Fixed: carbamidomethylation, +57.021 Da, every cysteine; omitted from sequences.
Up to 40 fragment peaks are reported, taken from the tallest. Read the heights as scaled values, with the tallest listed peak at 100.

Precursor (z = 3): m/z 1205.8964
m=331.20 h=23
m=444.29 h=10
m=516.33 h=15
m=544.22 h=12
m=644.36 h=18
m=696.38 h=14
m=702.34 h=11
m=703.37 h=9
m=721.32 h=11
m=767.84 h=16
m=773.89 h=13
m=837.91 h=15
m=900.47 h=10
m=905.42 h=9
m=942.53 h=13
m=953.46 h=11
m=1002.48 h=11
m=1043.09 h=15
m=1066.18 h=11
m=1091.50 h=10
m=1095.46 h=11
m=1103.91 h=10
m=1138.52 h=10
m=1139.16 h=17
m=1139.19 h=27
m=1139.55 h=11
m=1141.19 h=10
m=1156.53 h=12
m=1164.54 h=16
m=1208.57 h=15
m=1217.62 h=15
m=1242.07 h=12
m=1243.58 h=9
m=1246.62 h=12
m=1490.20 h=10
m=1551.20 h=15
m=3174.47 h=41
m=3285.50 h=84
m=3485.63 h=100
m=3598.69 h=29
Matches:
#1 QQILTEEQYLDALEEFGDEFDAKMGAEAIQAL (prob. 60%)
#2 something else (prob. 40%)
Annotated peaks: 331.20 y3, 444.29 y4, 644.36 y6, 953.46 b8-NH3, 1217.62 y12, 1242.07 y23^2+, 1246.62 b10, 1551.20 b27^2+, 3285.50 b29

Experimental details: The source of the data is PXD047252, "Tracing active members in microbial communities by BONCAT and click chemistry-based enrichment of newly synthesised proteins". Organisms in this study: Saccharomyces cerevisiae and Escherichia coli str. K-12 substr. W3110. Experimental condition: extract: newly synthesised protein eluate (amino acid-blocked streptavidin beads). Enzyme used for proteolysis: trypsin. The experiment used Bruker Daltonics timsTOF series as its mass spectrometer.